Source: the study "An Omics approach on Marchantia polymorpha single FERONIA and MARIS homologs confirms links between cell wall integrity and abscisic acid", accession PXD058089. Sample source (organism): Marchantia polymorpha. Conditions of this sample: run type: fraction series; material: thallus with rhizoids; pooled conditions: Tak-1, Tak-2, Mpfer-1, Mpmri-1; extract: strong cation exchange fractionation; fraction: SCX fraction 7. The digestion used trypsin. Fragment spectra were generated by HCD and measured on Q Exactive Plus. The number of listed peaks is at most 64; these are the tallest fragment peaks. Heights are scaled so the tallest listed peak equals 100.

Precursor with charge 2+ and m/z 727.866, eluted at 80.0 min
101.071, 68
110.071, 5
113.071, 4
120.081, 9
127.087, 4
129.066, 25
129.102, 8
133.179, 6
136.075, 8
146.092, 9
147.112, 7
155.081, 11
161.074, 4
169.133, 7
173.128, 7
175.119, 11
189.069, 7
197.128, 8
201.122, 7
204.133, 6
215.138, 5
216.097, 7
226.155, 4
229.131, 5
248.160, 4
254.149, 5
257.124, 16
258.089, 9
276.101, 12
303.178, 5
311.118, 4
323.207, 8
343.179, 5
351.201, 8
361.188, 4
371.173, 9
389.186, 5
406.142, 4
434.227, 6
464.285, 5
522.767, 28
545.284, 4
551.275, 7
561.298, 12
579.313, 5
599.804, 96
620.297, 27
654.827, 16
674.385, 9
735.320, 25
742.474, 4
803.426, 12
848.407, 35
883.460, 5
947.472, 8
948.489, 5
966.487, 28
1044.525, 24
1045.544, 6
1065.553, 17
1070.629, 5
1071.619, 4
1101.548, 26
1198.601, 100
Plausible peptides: {"GAQPGPVLDWMQR": 0.99}
Modified residues: none
Molecular formula: C64H99N19O18S
Calculated mass: 1453.7136 Da
Bond coverage: 10 of 12
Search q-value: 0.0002
From protein: Protein kinase domain-containing protein (Mp_7g17560, A0AAF6C0T5)
Position in protein: 166-178
Species: Marchantia polymorpha
Residues the ladder does not order: G1-A2, W10-M11
Peaks accounted for: 101.071: a2, 127.087: internal-PG-CO, 129.066: b2, 155.081: internal-PG, 169.133: internal-PV-CO, 175.119: y1, 197.128: internal-PV, 229.131: a3, 254.149: internal-GPV, 257.124: b3, 303.178: y2, 351.201: internal-PGPV, 464.285: internal-PGPVL, 522.767: y8²⁺, 551.275: y9²⁺, 579.313: internal-PGPVLD, 599.804: y10²⁺, 620.297: y4, 654.827: y11-H2O²⁺, 735.320: y5, 848.407: y6, 947.472: y7, 1044.525: y8, 1101.548: y9, 1198.601: y10